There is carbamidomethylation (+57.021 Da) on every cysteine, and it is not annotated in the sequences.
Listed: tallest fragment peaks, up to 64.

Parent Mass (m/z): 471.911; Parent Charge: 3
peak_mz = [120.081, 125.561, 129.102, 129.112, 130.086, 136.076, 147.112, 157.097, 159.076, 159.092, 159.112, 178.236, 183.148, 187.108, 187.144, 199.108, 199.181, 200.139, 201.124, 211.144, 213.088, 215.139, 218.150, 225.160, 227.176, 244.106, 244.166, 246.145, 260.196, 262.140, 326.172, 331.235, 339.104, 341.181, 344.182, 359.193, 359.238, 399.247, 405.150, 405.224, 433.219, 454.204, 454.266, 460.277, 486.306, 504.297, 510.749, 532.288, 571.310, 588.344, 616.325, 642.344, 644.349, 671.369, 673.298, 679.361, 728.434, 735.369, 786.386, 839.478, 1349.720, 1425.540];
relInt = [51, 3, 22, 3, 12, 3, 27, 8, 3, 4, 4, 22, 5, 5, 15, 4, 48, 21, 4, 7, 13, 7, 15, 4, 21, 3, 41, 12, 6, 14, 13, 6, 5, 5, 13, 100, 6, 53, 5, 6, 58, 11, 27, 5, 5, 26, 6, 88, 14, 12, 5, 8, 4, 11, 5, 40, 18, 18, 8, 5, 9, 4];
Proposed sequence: RFEVFM[+15.9949]QELAK
How sure: 99%
Lower-ranked matches: none in contention
Modifications: oxidation on M6
Formula: C64H100N16O18S
Theoretical neutral mass: 1412.7122 Da
Bonds covered: 7 of 10
Neutral mass: 1412.711 Da
What each peak is: b4+ (532.288), b3+ (433.219), immonium F (120.081), b5+ (679.361), y1+ (147.112), a4+ (504.297), y1-H2O+ (129.102), y2-H2O+ (200.139), y6+ (735.369), y2+ (218.150), y5-NH3+ (571.310), y1-NH3+ (130.086), y6-CH4SO+ (671.369), a3+ (405.224), y3+ (331.235), y4+ (460.277), y2-NH3+ (201.124), a1+ (129.112)

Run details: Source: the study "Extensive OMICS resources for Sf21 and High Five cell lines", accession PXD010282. Species in the dataset: Spodoptera frugiperda and Trichoplusia ni. Sample conditions: strain: High Five; material: cells; extract: tryptic peptides, high pH reversed-phase prefractionated; method: MaxQuant Andromeda peak list, HCD FTMS. Enzyme used for proteolysis: trypsin. The peak lists were processed by MaxQuant, which moves fragments of known charge to their 1+ m/z.